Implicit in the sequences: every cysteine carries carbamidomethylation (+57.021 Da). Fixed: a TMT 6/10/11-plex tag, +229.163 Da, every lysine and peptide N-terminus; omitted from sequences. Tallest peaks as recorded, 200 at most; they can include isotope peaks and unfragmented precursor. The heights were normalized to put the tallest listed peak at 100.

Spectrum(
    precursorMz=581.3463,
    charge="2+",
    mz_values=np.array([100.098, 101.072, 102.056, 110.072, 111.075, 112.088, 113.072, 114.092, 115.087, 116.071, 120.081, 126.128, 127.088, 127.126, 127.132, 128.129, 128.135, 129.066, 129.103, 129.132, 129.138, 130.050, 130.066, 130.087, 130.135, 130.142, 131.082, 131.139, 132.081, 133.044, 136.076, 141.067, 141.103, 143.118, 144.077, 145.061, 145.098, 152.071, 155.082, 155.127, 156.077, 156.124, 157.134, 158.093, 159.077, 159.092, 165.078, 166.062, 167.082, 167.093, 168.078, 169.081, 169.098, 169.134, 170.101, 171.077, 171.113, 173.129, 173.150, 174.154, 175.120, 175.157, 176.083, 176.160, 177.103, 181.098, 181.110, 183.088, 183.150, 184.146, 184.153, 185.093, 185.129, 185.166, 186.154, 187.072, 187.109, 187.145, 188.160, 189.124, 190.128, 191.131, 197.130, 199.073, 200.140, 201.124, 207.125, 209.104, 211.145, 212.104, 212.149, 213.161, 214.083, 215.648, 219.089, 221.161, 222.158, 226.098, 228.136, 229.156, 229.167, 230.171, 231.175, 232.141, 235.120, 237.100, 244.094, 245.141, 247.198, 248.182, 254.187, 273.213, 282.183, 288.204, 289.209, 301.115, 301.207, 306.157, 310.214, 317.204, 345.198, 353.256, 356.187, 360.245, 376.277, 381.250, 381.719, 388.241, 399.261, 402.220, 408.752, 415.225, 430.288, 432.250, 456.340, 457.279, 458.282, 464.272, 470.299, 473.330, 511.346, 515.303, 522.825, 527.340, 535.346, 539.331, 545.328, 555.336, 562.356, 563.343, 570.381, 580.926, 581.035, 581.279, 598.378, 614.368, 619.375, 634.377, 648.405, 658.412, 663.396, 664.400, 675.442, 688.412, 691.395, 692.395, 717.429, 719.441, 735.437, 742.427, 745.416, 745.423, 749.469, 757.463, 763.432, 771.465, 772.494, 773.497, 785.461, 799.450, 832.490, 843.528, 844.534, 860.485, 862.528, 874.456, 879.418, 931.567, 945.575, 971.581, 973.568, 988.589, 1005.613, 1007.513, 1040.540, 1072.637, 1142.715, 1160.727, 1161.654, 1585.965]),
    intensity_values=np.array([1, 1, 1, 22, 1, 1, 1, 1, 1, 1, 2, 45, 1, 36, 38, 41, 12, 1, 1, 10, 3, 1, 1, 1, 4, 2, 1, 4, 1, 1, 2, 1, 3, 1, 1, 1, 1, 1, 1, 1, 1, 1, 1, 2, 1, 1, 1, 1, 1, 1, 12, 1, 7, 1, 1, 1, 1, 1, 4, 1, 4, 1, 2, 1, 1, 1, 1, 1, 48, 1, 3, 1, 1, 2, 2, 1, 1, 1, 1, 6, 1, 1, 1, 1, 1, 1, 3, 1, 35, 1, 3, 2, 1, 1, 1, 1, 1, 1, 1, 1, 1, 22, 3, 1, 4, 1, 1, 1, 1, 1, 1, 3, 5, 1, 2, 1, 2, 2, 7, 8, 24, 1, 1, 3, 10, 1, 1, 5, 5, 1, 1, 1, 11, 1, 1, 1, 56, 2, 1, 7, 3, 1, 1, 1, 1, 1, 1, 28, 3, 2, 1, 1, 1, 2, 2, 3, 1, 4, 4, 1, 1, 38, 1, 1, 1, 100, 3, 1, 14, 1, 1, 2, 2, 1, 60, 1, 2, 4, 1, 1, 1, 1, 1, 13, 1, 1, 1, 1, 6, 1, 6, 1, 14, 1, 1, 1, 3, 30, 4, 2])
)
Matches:
1. DIPHAPIVA	secure
Mods: only the fixed ones; Calculated mass: 1160.6756 Da; Mass error: +2.1 ppm; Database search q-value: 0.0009; From protein: 2-oxoglutarate dehydrogenase E1 component (odhA, Q59106); Taxon: Cupriavidus necator; Cleavage: one end was not made by the enzyme; Residues the ladder does not order: none
Annotation:
mz,ion
110.07,imm H
111.08,imm H M+1
126.13,reporter ion
127.13,reporter ion
127.13,reporter ion
128.13,reporter ion
128.14,reporter ion
129.13,reporter ion
129.14,reporter ion
130.14,reporter ion
130.14,reporter ion
131.14,reporter ion
141.10,internal-AP-28
169.10,internal-AP
170.10,internal-AP M+1
171.11,y2-18
181.11,internal-HA-28
183.15,internal-IP-28
184.15,internal-IP-28 M+1
185.17,internal-IV-28
189.12,y2
190.13,y2 M+1
207.13,internal-PH-28
209.10,internal-HA
211.15,internal-IP
212.15,internal-IP M+1
213.16,internal-IV
230.17,intact tag
231.18,intact tag M+1
235.12,internal-PH
282.18,internal-API
306.16,internal-PHA
310.21,internal-PIV
317.20,a1
345.20,b1
381.25,y4-18
399.26,y4
430.29,a2
458.28,b2
470.30,y5
527.34,a3
555.34,b3
664.40,a4
692.40,b4
735.44,a5
745.42,b5-18
763.43,b5
832.49,a6
860.49,b6
945.58,a7
973.57,b7
1072.64,b8

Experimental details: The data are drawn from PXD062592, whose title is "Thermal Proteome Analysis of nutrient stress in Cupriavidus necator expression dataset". Source species: Cupriavidus necator H16. Sample conditions: strain: H16; material: cells. The proteins had been digested by trypsin. The data come from Q Exactive. Charge deconvolution was applied to those fragments whose charge was readable.